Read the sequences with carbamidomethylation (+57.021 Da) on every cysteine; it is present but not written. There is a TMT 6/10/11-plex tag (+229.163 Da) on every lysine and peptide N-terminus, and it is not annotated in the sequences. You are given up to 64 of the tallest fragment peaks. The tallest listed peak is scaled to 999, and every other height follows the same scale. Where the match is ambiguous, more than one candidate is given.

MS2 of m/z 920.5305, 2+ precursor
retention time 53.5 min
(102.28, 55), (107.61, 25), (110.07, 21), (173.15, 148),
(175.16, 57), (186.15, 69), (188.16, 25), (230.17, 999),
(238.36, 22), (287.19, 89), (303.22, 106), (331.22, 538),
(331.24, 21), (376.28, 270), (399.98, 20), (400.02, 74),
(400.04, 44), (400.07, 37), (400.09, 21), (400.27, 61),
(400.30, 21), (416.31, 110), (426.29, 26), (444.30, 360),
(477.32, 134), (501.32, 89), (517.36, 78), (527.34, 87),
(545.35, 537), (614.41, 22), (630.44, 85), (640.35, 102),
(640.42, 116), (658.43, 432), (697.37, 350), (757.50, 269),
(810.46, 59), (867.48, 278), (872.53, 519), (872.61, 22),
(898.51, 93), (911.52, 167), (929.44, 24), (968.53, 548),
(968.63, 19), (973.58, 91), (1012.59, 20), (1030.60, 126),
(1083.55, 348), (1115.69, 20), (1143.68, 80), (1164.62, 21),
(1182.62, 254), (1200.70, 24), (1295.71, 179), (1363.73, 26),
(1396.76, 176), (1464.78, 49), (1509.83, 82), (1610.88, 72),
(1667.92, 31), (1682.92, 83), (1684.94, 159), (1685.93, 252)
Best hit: TLTIVDTGIGM[Dioxidation]TK (prob. 0.45); TLTLVDTGIGM[Dioxidation]TK (prob. 0.45)
Mass alone cannot separate the I and L versions.
Observed mass: 1839.046 Da
Annotated peaks for the leading candidate:
376.28 y(1)
477.32 y(2)
640.35 y(3)
697.37 y(4)
810.46 y(5)
867.48 y(6)
968.53 y(7)
1083.55 y(8)
1182.62 y(9)
1295.71 y(10)
1396.76 y(11)
1509.83 y(12)
331.22 b(1)
444.30 b(2)
545.35 b(3)
658.43 b(4)
757.50 b(5)
872.53 b(6)
973.58 b(7)
1030.60 b(8)
1143.68 b(9)
1200.70 b(10)
1363.73 b(11)
1464.78 b(12)
1164.62 y(9)-H2O
426.29 b(2)-H2O
527.34 b(3)-H2O
640.42 b(4)-H2O
1012.59 b(8)-H2O
303.22 a(1)
416.31 a(2)
517.36 a(3)
630.44 a(4)
1115.69 a(9)
911.52 prec-H2O++
230.17 tag ion

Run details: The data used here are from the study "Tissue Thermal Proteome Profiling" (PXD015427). The origin of the sample is Rattus norvegicus. The peptides result from digestion with trypsin. Fragmentation by HCD; spectra measured on Q Exactive.